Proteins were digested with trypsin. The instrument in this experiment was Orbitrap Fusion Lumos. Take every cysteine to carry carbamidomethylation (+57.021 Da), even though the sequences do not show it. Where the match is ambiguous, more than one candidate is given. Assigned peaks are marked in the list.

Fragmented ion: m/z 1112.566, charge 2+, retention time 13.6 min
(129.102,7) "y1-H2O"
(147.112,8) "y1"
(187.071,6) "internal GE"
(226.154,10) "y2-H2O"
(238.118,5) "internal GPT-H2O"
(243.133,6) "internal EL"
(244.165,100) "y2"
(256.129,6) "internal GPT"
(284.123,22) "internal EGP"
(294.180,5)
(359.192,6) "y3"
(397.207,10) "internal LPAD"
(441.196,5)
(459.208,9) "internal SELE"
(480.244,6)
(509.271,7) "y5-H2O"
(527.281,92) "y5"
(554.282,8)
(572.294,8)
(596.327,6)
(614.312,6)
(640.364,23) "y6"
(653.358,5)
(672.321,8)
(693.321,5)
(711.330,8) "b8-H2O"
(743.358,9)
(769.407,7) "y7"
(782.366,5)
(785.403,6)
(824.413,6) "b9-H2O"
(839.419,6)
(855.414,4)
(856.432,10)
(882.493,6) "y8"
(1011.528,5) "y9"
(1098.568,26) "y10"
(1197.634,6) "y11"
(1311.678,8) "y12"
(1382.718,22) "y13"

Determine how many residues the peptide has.
22 residues in total.

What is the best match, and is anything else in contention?
LSSGEGPTLANVSELELPADPK (secure, 99%)

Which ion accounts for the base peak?
m/z 244.165 = y2; the last 2 residues (PK), charge 1+.

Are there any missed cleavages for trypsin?
Missed cleavages: none.